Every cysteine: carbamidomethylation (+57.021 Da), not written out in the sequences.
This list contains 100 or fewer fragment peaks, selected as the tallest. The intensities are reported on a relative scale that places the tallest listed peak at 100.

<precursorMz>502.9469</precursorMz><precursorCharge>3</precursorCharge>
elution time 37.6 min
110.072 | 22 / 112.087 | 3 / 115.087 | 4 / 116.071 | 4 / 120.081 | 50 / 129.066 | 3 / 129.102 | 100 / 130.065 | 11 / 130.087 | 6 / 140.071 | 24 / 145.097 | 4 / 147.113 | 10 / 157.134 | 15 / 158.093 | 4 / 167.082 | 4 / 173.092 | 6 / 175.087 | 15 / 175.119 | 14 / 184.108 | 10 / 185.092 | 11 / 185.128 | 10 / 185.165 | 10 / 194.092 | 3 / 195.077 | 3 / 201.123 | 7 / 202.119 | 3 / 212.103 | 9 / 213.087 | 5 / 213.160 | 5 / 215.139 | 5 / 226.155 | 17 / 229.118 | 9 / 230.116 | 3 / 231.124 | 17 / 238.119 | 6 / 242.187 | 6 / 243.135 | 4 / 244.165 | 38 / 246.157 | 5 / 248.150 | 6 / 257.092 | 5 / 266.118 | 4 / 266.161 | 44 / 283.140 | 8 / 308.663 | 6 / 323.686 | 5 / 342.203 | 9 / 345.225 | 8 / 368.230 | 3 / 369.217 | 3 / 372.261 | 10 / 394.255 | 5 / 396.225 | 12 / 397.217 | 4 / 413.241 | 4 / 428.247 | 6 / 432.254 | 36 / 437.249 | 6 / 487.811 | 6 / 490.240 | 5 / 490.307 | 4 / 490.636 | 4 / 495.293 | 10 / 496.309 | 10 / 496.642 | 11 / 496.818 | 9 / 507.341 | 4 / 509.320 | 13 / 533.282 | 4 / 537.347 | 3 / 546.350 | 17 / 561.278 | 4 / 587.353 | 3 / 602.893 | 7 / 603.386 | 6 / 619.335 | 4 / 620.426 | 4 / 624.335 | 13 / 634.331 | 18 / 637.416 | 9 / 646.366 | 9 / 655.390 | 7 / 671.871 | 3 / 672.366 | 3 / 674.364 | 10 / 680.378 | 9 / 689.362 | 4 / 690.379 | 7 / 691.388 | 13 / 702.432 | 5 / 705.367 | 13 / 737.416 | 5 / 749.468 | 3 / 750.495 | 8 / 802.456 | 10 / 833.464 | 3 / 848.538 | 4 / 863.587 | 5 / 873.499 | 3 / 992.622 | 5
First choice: FGERALKAW(ox)SVAR
Estimated confidence: 90%
Could also be: n/a
Mass error: +5.7 ppm; Share of listed intensity explained: 24%; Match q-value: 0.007; From protein: Albumin (ALB, P02769); Measured neutral mass: 1505.819 Da
Ions assigned: immonium R-NH3 = 112.09, immonium F = 120.08, y1-NH3 = 158.09, y1 = 175.12, y2 = 246.16, y5-H2O++ = 308.66, y3 = 345.23, b8-H2O++ = 428.25, y4 = 432.25, b8++ = 437.25, b4 = 490.24, a5 = 533.28, b5 = 561.28, y10++ = 587.35, y5 = 634.33, a6 = 646.37, y12-NH3++ = 671.87, y12-NH3++ isotope = 672.37, b6 = 674.36, y12++ = 680.38, y6 = 705.37, b7 = 802.46, y7 = 833.46, b8 = 873.50

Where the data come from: Origin (species): Bos taurus. The study characterises molecular heterogeneity of commercial bovine serum albumin preparations used as proteomic reference standards, including co-purified plasma and milk proteins, genetic variants, non-enzymatic modifications and non-specific proteolysis. Preparations from several commercial suppliers were digested and analysed by nanoflow LC-MS/MS, one run per supplier. Recorded for this sample: material: commercial serum albumin preparation; commercial source: Sigma-Aldrich; extract: reduced, carbamidomethylated, trypsin digest. The proteins underwent trypsin digestion. Note that the data were acquired on Q Exactive with HCD fragmentation.